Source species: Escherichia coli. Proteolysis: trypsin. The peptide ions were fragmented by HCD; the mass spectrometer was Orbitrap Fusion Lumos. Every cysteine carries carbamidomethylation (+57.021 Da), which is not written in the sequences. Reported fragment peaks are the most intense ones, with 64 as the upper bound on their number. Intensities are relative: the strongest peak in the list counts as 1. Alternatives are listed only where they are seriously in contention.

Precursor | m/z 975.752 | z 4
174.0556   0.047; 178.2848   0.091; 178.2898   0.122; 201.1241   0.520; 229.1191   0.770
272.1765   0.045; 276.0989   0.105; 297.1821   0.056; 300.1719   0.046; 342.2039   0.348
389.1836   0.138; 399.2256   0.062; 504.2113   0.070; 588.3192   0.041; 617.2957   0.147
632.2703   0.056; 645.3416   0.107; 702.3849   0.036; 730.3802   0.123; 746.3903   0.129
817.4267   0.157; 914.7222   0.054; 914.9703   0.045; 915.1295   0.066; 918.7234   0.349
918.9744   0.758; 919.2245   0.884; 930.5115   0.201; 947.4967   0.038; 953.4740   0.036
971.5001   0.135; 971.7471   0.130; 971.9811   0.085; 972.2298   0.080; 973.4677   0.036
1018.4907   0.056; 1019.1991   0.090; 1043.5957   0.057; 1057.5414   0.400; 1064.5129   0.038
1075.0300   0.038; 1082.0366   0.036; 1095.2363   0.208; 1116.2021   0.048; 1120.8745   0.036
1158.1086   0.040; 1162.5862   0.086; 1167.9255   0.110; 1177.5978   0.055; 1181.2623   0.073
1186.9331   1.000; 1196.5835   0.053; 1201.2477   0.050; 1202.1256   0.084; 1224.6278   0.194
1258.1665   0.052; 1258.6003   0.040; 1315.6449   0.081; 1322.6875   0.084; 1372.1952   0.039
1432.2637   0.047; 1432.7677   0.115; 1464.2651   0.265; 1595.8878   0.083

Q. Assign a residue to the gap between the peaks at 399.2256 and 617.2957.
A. For a gap of 218.0701, the match is tryptophan (W) with dioxidation, with residue mass 218.0691.

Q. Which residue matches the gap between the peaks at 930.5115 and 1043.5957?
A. Here the gap is 113.0842, a match for leucine or isoleucine (L/I) with its residue mass of 113.0841.

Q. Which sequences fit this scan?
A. DLIGW(+31.99)IDQPSVELSNALM(+15.99)HHPDINLILATGGPGMVK (good, 85%)

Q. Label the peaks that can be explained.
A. 1186.9331 = y33^3+, 919.2245 = y34^4+ M+2, 229.1191 = b2, 918.9744 = y34^4+ M+1, 201.1241 = a2, 1057.5414 = y30^3+, 918.7234 = y34^4+, 342.2039 = b3, 1464.2651 = y28^2+, 1095.2363 = y31^3+, 930.5115 = y10, 1224.6278 = y34^3+, 817.4267 = y9, 617.2957 = b5, 389.1836 = int. IGW(+31.99), 971.5001 = p-NH3^4+, 971.7471 = p-NH3^4+ M+1, 746.3903 = y8, 730.3802 = b6, 1432.7677 = y28-CH4SO^2+ M+1, 1167.9255 = y32^3+, 645.3416 = y7, 276.0989 = int. GW(+31.99), 1019.1991 = y29^3+, 1322.6875 = y25^2+, 1595.8878 = y16, 1315.6449 = b23^2+, 504.2113 = int. GW(+31.99)ID, 399.2256 = b4, 1043.5957 = y11, 1258.1665 = y24^2+, 1432.2637 = y28-CH4SO^2+, 588.3192 = y6, 1158.1086 = y22^2+, 702.3849 = a6, 973.4677 = b8